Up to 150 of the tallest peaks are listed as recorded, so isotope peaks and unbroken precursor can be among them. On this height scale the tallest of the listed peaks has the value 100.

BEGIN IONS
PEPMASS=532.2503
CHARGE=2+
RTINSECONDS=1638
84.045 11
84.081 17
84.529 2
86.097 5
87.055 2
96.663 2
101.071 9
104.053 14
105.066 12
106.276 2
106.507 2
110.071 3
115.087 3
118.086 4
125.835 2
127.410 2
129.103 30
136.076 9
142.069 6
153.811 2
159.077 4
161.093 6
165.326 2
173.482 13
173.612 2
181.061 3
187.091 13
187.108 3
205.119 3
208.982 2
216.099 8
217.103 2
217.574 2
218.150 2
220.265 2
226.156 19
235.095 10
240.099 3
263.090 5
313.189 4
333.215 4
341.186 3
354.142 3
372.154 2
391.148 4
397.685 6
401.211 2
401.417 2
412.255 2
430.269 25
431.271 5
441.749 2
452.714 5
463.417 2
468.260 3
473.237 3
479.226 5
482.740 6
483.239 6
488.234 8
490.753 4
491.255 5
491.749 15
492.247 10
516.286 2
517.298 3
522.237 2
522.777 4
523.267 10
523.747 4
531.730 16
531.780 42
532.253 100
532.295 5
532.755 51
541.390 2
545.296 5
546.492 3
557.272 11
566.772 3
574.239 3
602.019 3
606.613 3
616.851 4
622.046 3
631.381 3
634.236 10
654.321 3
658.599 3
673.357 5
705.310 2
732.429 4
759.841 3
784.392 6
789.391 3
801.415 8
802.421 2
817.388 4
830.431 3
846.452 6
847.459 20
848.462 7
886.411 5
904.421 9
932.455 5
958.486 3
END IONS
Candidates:
1) MMQQDPKSV [99%]
Formula: C43H74N12O15S2 | Theoretical neutral mass: 1062.4838 Da | Cleavages seen: 8 of 8 | Organism: Homo sapiens | Residues whose order the peaks leave open: none
Fragment annotation: p++ = 532.25; p++ 13C = 532.76; y4 = 430.27; immonium K-NH3 = 84.08; immonium M = 104.05; immonium Q-NH3 = 84.05; b5 = 634.24; a2 = 235.10; immonium Q = 101.07; y7 = 801.42; y7-NH3 = 784.39; y4 13C = 431.27; y6 = 673.36; b2 = 263.09; y8 = 932.46; y5 = 545.30; PKS internal = 313.19; b3 = 391.15; y3 = 333.22; y1 = 118.09; y2-H2O = 187.11; y2 = 205.12; DPK internal = 341.19; QQD internal = 372.15; y4-H2O = 412.26; y7++ = 401.21; y7 13C = 802.42
Likely interfering peptide: SPRTDPYSAA, charge 2, m/z 532.75; its peaks: y2 = 161.09; b5 = 557.27; b6 = 654.32; b7 = 817.39; b8 = 904.42

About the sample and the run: Organism: Homo sapiens. Conditions of this sample: run type: fraction series; strain: SK-N-MC expressing HLA-A*02:01; material: cells; health: Ewing sarcoma; treatment: interferon gamma; dose: 100 IU/mL; time: 24 h; extract: HLA class I peptides (bb7.2 immunoprecipitation); fraction: 9. No protease was used to prepare these peptides. Mass spectrometer Orbitrap Fusion, fragmentation HCD.